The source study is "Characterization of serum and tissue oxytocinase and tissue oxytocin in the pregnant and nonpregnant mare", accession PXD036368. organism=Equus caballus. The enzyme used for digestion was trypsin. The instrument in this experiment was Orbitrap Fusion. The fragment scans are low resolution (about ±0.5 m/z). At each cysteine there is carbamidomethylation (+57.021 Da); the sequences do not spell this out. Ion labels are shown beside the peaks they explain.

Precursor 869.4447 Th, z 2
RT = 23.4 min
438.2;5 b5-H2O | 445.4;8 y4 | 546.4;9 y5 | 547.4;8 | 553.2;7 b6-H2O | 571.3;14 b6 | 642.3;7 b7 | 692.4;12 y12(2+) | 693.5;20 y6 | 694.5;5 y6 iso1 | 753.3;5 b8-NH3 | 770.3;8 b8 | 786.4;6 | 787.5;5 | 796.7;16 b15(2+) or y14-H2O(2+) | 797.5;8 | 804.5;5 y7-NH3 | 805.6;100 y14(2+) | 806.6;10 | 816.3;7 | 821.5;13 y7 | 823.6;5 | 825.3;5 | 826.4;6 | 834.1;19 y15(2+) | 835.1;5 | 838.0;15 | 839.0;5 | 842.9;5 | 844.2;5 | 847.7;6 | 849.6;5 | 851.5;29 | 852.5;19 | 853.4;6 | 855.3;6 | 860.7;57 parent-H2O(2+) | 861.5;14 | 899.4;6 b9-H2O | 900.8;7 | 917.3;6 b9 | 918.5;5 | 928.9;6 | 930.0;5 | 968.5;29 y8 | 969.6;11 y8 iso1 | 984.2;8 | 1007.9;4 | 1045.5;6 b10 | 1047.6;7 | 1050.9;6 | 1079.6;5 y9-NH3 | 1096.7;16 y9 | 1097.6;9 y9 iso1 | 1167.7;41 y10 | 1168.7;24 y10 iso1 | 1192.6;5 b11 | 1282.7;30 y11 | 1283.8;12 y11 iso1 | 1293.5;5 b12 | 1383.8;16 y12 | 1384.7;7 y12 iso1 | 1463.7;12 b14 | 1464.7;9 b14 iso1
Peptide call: AGPETDAQFQFTGIKK
Match confidence: 0.99
Elemental formula: C78H120N20O25; Bonds covered: 12 of 15; Observed mass: 1736.875 Da; Order not fixed by the main ion series: P3-E4, G13-I14